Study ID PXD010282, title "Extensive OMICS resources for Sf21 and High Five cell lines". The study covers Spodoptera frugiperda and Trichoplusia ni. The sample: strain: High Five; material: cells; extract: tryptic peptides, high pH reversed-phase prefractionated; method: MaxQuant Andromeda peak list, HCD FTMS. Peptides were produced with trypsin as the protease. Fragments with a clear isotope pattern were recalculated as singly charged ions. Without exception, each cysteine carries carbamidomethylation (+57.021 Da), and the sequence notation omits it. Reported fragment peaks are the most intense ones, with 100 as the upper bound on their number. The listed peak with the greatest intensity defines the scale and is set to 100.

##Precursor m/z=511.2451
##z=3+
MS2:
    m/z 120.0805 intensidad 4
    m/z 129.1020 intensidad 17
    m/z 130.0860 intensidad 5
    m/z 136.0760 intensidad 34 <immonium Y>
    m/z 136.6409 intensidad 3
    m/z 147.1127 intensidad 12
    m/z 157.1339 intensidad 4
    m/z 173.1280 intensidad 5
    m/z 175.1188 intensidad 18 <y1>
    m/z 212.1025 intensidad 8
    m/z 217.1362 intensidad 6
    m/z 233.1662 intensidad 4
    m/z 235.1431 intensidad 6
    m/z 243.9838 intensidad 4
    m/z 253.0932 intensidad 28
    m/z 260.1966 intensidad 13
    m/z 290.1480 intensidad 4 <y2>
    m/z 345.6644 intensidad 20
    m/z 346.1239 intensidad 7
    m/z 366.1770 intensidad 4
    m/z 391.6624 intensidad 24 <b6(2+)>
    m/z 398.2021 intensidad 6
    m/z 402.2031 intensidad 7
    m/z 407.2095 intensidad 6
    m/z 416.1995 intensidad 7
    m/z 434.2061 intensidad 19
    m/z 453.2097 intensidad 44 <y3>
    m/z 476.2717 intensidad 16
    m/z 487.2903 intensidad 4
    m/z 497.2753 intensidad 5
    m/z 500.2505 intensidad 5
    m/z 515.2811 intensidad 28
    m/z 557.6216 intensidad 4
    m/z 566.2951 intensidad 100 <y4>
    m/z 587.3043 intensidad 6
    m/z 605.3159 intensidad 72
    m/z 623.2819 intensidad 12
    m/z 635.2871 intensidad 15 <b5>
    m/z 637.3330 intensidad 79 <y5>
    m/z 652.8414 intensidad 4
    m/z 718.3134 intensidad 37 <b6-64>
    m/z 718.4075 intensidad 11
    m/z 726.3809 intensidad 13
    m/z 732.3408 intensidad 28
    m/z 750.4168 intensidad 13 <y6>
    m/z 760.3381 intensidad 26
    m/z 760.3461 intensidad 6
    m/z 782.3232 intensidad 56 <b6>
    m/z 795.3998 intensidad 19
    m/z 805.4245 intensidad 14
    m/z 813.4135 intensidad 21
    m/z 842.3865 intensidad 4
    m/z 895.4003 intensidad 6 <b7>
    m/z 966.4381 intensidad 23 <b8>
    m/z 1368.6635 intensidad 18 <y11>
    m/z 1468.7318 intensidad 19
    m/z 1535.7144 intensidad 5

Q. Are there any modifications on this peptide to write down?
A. Yes, the peptide is modified: oxidation on M6.

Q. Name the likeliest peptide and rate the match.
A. YGREEM[Oxidation]LALYDR
Conf.: 99%

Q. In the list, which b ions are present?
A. b5, b6, b7 and b8.